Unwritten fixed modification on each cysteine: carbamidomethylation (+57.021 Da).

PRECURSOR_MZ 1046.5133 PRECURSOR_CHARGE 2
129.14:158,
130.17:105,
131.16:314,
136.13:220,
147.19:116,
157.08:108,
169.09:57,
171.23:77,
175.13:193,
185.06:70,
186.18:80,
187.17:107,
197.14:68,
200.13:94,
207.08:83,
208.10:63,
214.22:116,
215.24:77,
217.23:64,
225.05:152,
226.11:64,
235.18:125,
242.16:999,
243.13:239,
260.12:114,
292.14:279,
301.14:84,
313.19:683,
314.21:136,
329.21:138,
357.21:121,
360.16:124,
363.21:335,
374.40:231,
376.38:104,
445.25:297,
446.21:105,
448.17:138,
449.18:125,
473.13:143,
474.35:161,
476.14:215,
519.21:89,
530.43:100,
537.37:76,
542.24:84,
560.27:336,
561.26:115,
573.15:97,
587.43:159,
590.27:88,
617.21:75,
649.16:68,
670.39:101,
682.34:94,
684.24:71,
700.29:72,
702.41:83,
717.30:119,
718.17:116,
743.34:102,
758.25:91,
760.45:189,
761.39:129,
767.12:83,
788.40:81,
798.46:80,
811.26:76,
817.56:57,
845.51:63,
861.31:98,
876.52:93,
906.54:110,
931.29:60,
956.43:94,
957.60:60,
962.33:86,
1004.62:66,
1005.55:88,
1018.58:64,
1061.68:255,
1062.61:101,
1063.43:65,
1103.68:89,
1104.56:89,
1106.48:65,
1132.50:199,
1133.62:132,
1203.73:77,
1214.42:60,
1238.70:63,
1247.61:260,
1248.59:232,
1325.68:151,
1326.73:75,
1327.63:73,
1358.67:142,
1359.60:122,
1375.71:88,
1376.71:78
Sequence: LQAYQLQDAGEDTVDANLK, very high
Modified residues: none; Calculated mass: 2091.0120 Da; Precursor mass error: +0.0 ppm; Matched intensity: 41%; From protein: Riboflavin biosynthesis protein RibBA (ribAB, I7GAE8); Protein positions: 313-331; Neutral mass: 2091.012 Da; Residues whose order the peaks leave open: L1-Q2, Q5-L6, A9-G10, E11-D12, T13-V14, A16-N17
Matched peaks: y1-H2O 129.14, immonium Y 136.13, y1 147.19, a2 214.22, b2-NH3 225.05, b2 242.16, y2 260.12, b3 313.19, y3-NH3 357.21, y4 445.25, y4 M+1 446.21, a4 448.17, b4 476.14, y5 560.27, y5 M+1 561.26, b6-NH3 700.29, b6 717.30, y7 760.45, a7 817.56, b7 845.51, y9 1004.62, y11 1132.50, y11 M+1 1133.62, y12 1247.61, y12 M+1 1248.59, y13 1375.71, y13 M+1 1376.71

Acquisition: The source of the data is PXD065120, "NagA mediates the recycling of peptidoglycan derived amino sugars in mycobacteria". The sample derives from Mycolicibacterium smegmatis. Sample details: material: whole cells; medium: Middlebrook 7H9; time: mid-exponential phase (OD600 0.8); genotype: wild type. The digest was prepared with trypsin. Instrument = Orbitrap Fusion. Fragment tolerance: 0.5 m/z.